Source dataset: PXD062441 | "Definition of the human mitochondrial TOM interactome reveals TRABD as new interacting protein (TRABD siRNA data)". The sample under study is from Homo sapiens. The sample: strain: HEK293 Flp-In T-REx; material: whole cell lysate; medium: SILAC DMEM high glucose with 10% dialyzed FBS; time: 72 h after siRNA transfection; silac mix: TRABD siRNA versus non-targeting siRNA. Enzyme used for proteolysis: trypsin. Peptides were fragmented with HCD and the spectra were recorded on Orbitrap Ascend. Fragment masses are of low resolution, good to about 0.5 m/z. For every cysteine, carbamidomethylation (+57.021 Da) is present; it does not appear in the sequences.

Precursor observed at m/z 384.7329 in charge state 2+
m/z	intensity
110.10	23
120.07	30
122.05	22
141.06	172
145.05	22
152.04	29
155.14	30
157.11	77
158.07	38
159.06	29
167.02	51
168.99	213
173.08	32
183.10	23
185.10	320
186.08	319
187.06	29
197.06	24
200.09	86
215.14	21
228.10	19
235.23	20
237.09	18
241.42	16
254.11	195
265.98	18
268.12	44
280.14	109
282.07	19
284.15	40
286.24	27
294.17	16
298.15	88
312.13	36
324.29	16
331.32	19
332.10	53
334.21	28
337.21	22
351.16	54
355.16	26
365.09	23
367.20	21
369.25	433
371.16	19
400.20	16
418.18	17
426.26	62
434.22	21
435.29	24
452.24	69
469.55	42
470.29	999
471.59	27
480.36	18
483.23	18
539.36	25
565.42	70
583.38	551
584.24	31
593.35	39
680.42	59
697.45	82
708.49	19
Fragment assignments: 470.29 y4, 583.38 y5, 369.25 y3, 185.10 y1, 168.99 b2-NH3, 280.14 y2-H2O, 298.15 y2, 697.45 y6, 565.42 y5-H2O, 452.24 y4-H2O, 680.42 y6-NH3, 400.20 b4
Putative peptide: ANITAIR[Label:13C(6)15N(4)]
Reliability: 99%
Mods: a heavy SILAC label on R7
Chemical formula: C26[13C]6H59N7[15N]4O10
Theoretical neutral mass: 767.4529 Da
Share of listed intensity explained: 58%
Backbone bonds with an ion: 6 of 6
Observed mass: 767.451 Da
Residues whose order the peaks leave open: none